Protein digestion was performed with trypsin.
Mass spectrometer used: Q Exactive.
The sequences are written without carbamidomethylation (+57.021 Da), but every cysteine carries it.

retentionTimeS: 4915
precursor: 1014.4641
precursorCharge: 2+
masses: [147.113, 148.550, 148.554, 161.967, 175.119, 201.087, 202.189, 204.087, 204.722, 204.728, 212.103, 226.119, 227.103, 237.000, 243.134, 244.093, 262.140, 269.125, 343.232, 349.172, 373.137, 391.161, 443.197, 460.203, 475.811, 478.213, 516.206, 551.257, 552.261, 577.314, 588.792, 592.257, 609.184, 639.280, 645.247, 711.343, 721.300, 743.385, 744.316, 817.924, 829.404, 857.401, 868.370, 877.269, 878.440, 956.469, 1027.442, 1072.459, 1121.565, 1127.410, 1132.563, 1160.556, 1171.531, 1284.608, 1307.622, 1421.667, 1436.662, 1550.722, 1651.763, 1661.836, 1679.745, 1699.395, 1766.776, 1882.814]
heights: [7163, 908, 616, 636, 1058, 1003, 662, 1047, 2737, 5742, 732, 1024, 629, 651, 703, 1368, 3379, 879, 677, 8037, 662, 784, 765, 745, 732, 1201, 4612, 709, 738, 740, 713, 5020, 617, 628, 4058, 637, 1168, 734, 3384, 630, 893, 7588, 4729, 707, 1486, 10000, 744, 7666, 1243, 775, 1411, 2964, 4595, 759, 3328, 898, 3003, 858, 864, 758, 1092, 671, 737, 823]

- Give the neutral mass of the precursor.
  2026.914 Da, obtained as 2 × (m/z − 1.00728).

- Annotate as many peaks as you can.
  147.113: y1 +K | 262.140: y2 +D | 349.172: y3 +S | 478.213: y4 +E | 592.257: y5 +N | 721.300: y6 +E | 868.370: y7 +F | 1072.459: y9 +GF | 1171.531: y10 +V | 1284.608: y11 +I | 516.206: b4 | 645.247: b5 +E | 744.316: b6 +V | 857.401: b7 +I | 956.469: b8 +V | 1160.556: b10 +GF | 1307.622: b11 +F | 1436.662: b12 +E | 1550.722: b13 +N | 1679.745: b14 +E | 1766.776: b15 +S | 460.203: y4-H2O | 269.125: b2-NH3 | 829.404: a7 | 1132.563: a10 | 1651.763: a14 | 244.093: int EN | 373.137: int ENE | 391.161: int FEN

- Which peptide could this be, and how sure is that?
  ERDDEVIVGFFENESDK
Match confidence: confident

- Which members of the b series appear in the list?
  b4, b5, b6, b7, b8, b10, b11, b12, b13, b14 and b15.

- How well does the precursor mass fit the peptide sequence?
  The mass error is +0.8 ppm, as the calculated m/z is 1014.4633.

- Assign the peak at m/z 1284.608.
  The peak at m/z 1284.608 is assigned to y11, which represents the last 11 residues (IVGFFENESDK), charge 1+.

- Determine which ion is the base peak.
  It is b8 at m/z 956.469: the first 8 residues (ERDDEVIV), charge 1+.